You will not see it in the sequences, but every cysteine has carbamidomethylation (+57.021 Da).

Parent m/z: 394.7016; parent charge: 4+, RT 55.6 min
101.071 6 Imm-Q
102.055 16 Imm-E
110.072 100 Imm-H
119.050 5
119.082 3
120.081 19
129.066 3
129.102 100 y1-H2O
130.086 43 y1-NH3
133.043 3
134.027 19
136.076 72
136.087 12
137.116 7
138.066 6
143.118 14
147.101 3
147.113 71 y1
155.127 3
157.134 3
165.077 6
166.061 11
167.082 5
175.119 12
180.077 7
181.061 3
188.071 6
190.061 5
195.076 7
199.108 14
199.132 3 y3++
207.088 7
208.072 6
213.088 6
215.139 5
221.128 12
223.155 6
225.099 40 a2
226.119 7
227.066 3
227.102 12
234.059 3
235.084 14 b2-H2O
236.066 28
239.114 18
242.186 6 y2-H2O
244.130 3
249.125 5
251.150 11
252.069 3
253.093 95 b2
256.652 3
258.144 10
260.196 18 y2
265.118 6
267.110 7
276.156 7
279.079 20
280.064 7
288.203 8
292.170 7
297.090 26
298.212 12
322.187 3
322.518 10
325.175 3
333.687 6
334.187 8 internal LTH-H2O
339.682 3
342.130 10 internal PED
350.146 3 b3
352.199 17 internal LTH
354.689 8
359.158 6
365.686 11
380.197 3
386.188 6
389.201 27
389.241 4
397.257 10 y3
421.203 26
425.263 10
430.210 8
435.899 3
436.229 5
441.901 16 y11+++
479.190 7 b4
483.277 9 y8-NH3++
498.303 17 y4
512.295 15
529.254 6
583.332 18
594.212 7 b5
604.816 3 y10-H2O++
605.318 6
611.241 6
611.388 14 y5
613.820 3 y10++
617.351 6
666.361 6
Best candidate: DHPEDQDKLTHLK
Confidence: confident, 99%
Monoisotopic mass: 1574.7689 Da | Mass error: +5.3 ppm | Bond coverage: 9 of 12 | Taxon: Homo sapiens | Stretches of unproven order: D1-H2, Q6-K8

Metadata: Sample species: Homo sapiens. The sample: material: formalin-fixed paraffin-embedded tumor tissue; clinical group: diffuse large B-cell lymphoma; mixed: patient tumor and super-SILAC cell line standard; extract: tryptic peptides, strong anion exchange fractionation. Digestion: trypsin. Fragmentation was done with HCD.